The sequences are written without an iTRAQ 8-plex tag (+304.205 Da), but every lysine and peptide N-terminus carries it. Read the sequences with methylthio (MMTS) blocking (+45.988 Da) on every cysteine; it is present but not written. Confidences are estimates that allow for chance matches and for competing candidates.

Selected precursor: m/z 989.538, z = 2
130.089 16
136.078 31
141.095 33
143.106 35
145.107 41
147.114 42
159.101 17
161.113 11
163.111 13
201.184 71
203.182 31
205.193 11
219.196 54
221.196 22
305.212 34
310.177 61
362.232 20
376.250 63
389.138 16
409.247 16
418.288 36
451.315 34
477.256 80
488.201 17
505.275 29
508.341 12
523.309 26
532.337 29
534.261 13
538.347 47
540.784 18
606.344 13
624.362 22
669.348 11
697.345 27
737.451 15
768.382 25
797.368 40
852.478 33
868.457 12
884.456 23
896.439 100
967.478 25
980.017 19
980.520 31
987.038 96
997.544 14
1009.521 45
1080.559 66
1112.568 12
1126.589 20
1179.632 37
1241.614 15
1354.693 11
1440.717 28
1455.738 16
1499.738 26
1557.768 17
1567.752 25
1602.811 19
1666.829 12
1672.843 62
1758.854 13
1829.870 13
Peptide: AFTIDESSGLDSK
Chance of being right: 0.99
Alternatives: none in contention
Molecular formula: C72[13C]14H140N20[15N]2O30; Explained intensity: 23%; Bond coverage: 8 of 12; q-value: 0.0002; Measured neutral mass: 1977.061 Da; Stretches of unproven order: S7-D11
Fragment annotation: [(305.212, "tag ion"), (376.250, "b1"), (451.315, "y1"), (523.309, "b2"), (538.347, "y2"), (606.344, "b3-H2O"), (624.362, "b3"), (669.348, "y10-NH3++"), (737.451, "b4"), (852.478, "b5"), (980.520, "parent-H2O++"), (997.544, "y7"), (1126.589, "y8"), (1241.614, "y9"), (1354.693, "y10"), (1440.717, "b11"), (1455.738, "y11"), (1602.811, "y12")]

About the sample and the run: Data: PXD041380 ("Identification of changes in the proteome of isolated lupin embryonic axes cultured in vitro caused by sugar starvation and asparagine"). Species in the dataset: Lupinus albus and Lupinus mutabilis. Proteolytic enzyme: trypsin. Acquisition was done on Q Exactive.